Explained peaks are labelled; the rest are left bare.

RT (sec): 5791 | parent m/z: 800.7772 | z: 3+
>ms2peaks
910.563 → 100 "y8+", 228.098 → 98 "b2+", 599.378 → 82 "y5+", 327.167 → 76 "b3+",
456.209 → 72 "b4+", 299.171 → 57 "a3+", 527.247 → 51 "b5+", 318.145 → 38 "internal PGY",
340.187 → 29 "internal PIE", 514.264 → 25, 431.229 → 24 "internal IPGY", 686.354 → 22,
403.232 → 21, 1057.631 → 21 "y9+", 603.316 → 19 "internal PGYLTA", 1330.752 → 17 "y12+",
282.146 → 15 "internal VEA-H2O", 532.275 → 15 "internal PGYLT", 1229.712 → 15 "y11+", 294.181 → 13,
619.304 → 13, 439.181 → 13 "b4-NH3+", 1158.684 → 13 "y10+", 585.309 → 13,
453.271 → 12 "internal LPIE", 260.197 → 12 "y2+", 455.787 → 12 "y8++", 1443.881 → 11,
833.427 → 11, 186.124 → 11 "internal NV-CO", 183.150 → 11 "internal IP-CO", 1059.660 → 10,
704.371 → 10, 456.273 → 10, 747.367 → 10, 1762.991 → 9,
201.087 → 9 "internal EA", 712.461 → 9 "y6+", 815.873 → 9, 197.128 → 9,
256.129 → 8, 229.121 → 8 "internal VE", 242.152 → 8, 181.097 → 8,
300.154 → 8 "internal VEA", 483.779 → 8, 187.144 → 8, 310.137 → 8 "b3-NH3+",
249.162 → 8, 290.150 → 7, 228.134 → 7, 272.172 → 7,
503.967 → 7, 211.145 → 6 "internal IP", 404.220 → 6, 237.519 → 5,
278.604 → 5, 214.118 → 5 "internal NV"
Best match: (+42.01)-ANVEAIPGYLTATFPTLPIEIK
Certainty: 99%
PTMs: acetylation on the N-terminus
Molecular formula: C113H178N24O33
Monoisotopic mass: 2399.2988 Da
Precursor mass error: +4.6 ppm
Cleavages seen: 12 of 21
Precursor neutral mass: 2399.310 Da
Order not fixed by the main ion series: A1-N2, I6-L10, P15-T16, P18-E20, I21-K22

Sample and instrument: Proteins were digested with trypsin. Fragmentation mode: HCD.